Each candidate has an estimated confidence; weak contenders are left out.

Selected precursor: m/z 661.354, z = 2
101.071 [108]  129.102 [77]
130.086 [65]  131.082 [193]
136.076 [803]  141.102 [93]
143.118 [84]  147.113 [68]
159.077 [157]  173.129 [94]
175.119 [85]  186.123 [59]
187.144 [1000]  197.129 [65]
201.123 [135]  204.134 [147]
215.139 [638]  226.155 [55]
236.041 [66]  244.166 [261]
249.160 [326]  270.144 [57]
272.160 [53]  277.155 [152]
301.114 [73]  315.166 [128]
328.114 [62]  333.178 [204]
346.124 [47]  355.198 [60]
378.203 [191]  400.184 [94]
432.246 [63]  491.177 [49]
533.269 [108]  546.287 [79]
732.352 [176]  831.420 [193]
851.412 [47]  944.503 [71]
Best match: TLYIVADNVE(+57.02)K - 0.75
Precursor neutral mass: 1320.693 Da
Peaks accounted for: [(129.102, "y1-H2O"), (130.086, "y1-NH3"), (136.076, "immonium Y"), (147.113, "y1"), (187.144, "a2"), (197.129, "b2-H2O"), (215.139, "b2"), (249.160, "int LY-CO"), (277.155, "int LY"), (301.114, "int ADN"), (315.166, "y2-H2O"), (333.178, "y2"), (378.203, "b3"), (400.184, "int NVE(+57.02)"), (432.246, "y3"), (546.287, "y4"), (732.352, "y6"), (831.420, "y7"), (944.503, "y8")]

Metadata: Species sampled: Rattus norvegicus. Sample conditions: method: nanoLC-MS/MS, data-dependent acquisition, label-free. The proteins underwent trypsin digestion.